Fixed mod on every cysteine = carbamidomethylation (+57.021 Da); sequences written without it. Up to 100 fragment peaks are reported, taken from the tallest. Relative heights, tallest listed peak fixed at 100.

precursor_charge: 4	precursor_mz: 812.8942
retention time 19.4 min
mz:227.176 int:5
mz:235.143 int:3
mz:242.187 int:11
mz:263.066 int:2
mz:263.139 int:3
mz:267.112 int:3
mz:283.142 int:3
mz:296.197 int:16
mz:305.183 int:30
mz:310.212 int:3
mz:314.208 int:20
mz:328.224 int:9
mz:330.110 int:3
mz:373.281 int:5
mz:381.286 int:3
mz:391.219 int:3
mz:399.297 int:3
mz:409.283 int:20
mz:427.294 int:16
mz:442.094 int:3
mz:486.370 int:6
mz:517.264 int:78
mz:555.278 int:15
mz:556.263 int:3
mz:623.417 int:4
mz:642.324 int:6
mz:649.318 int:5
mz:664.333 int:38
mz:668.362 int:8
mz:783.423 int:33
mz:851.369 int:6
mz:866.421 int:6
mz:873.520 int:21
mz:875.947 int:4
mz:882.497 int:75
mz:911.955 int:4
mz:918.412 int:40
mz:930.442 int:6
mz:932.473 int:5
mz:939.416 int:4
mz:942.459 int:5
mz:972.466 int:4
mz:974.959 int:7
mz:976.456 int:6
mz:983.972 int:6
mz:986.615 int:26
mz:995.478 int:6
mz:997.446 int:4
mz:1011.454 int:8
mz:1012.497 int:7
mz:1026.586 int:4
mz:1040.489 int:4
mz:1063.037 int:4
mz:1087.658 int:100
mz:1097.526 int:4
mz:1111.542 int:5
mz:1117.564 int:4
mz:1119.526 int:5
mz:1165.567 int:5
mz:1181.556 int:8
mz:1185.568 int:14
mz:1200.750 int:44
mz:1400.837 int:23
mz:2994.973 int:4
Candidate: TLLKPDDVMDGVASM[Oxidation]IHEVGIEAM[Oxidation]FPDGTK (0.55) / TLLKPDDVM[Oxidation]DGVASMIHEVGIEAM[Oxidation]FPDGTK (0.30)
From protein: Urease subunit alpha (ureA, P14916) | Position in protein: 63-92 | Species: Helicobacter pylori
Fragment ions under the best match: [(305.18, "y3"), (310.21, "b3-H2O"), (328.22, "b3"), (517.26, "y5"), (664.33, "y6"), (783.42, "b7"), (882.50, "b8"), (976.46, "b18-NH3++"), (1011.45, "y9"), (1111.54, "b10-NH3"), (1117.56, "y11-CH4SO"), (1181.56, "y11")]

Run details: Sample conditions: organism: Helicobacter pylori. Enzyme used for proteolysis: trypsin.